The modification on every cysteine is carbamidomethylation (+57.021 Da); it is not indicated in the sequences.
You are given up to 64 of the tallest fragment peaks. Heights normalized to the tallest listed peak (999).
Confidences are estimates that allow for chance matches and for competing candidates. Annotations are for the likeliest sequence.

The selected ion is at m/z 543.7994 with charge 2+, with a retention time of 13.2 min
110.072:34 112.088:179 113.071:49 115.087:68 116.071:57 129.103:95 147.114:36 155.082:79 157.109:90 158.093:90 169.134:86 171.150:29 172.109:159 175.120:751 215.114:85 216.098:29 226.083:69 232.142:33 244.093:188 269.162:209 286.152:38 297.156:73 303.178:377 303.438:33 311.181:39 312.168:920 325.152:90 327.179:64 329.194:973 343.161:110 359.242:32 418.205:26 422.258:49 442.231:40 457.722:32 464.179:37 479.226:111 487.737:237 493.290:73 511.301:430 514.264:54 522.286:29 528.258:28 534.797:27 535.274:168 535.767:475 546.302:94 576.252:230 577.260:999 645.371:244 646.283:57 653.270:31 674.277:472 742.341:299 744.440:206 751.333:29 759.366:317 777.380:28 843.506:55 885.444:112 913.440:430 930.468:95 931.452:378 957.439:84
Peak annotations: {"y1": 175.120, "y2": 303.178, "y5": 645.371, "y6": 744.440, "b2": 244.093, "imm. R-NH3": 112.088, "b3": 343.161, "y4": 546.302, "b3-H2O": 325.152, "y1-NH3": 158.093, "y1-H2O": 157.109, "b2-H2O": 226.083, "y7": 843.506, "y7²⁺": 422.258, "b4": 442.231, "y2-NH3": 286.152, "a2": 216.098, "prec-H2O²⁺": 534.797, "y3": 418.205}
Peptide call: ENVVVKDQR (99%)
Formula: C45H79N15O16
Precursor error: +1.2 ppm
Bond coverage: 7 of 8
Residues whose order the peaks leave open: E1-N2

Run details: Digestion was done with trypsin. The data come from Q Exactive HF-X.